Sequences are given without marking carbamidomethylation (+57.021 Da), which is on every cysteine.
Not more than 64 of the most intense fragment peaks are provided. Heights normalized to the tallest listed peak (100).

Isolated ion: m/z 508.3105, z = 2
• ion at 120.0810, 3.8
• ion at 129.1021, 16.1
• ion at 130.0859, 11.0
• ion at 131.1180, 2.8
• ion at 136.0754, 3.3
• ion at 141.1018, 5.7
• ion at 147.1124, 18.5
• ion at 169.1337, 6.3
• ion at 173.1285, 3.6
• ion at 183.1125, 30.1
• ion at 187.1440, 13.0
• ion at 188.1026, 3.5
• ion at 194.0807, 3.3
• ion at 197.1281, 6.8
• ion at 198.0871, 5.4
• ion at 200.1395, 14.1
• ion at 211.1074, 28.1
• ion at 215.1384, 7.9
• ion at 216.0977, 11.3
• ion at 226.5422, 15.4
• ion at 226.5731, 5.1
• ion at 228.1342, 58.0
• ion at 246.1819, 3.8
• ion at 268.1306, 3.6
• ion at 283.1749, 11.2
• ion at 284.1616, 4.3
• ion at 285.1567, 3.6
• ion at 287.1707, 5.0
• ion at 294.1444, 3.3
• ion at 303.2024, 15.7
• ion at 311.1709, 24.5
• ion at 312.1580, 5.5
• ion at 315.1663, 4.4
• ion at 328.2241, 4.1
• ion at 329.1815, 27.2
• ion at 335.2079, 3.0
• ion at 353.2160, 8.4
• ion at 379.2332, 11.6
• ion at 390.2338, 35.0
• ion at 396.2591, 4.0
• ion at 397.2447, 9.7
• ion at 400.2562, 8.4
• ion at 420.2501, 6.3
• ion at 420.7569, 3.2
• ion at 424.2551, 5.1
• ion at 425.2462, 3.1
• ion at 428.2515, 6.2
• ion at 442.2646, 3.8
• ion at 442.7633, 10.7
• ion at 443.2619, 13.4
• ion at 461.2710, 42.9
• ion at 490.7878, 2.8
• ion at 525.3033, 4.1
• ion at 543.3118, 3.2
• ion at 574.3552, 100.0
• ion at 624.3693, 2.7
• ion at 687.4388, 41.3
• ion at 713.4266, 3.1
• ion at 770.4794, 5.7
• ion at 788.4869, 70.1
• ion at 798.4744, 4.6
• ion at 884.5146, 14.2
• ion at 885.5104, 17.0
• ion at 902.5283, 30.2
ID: LNTILASGVK
Confidence: 0.99
PTMs: none
Calculated mass: 1014.6073 Da
Mass error: -0.9 ppm
Share of listed intensity explained: 77%
Bond coverage: 9 of 9
Neutral mass: 1014.606 Da
Explained peaks:
• ion at 120.0810, 3.8 (?)
• ion at 129.1021, 16.1 (y1-H2O)
• ion at 130.0859, 11.0 (y1-NH3)
• ion at 131.1180, 2.8 (?)
• ion at 136.0754, 3.3 (?)
• ion at 141.1018, 5.7 (?)
• ion at 147.1124, 18.5 (y1)
• ion at 169.1337, 6.3 (?)
• ion at 173.1285, 3.6 (?)
• ion at 183.1125, 30.1 (?)
• ion at 187.1440, 13.0 (int TI-CO)
• ion at 188.1026, 3.5 (int NT-CO)
• ion at 194.0807, 3.3 (?)
• ion at 197.1281, 6.8 (int TI-H2O)
• ion at 198.0871, 5.4 (int NT-H2O)
• ion at 200.1395, 14.1 (a2)
• ion at 211.1074, 28.1 (b2-NH3)
• ion at 215.1384, 7.9 (int TI)
• ion at 216.0977, 11.3 (int NT)
• ion at 226.5422, 15.4 (?)
• ion at 226.5731, 5.1 (?)
• ion at 228.1342, 58.0 (b2)
• ion at 246.1819, 3.8 (y2)
• ion at 268.1306, 3.6 (?)
• ion at 283.1749, 11.2 (?)
• ion at 284.1616, 4.3 (?)
• ion at 285.1567, 3.6 (?)
• ion at 287.1707, 5.0 (?)
• ion at 294.1444, 3.3 (?)
• ion at 303.2024, 15.7 (y3)
• ion at 311.1709, 24.5 (b3-H2O)
• ion at 312.1580, 5.5 (b3-NH3)
• ion at 315.1663, 4.4 (int ASGV)
• ion at 328.2241, 4.1 (int TIL)
• ion at 329.1815, 27.2 (b3)
• ion at 335.2079, 3.0 (?)
• ion at 353.2160, 8.4 (?)
• ion at 379.2332, 11.6 (?)
• ion at 390.2338, 35.0 (y4)
• ion at 396.2591, 4.0 (?)
• ion at 397.2447, 9.7 (?)
• ion at 400.2562, 8.4 (?)
• ion at 420.2501, 6.3 (?)
• ion at 420.7569, 3.2 (?)
• ion at 424.2551, 5.1 (b4-H2O)
• ion at 425.2462, 3.1 (?)
• ion at 428.2515, 6.2 (?)
• ion at 442.2646, 3.8 (b4)
• ion at 442.7633, 10.7 (y9-H2O++)
• ion at 443.2619, 13.4 (y5-H2O)
• ion at 461.2710, 42.9 (y5)
• ion at 490.7878, 2.8 (?)
• ion at 525.3033, 4.1 (?)
• ion at 543.3118, 3.2 (?)
• ion at 574.3552, 100.0 (y6)
• ion at 624.3693, 2.7 (?)
• ion at 687.4388, 41.3 (y7)
• ion at 713.4266, 3.1 (?)
• ion at 770.4794, 5.7 (y8-H2O)
• ion at 788.4869, 70.1 (y8)
• ion at 798.4744, 4.6 (?)
• ion at 884.5146, 14.2 (y9-H2O)
• ion at 885.5104, 17.0 (y9-NH3)
• ion at 902.5283, 30.2 (y9)

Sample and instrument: The biological material was derived from Fervidobacterium pennivorans DSM 9078. Sample conditions: strain: DSM 9078; genome: CP003260. Proteins were proteolysed with trypsin. These spectra were measured on Orbitrap Exploris 480.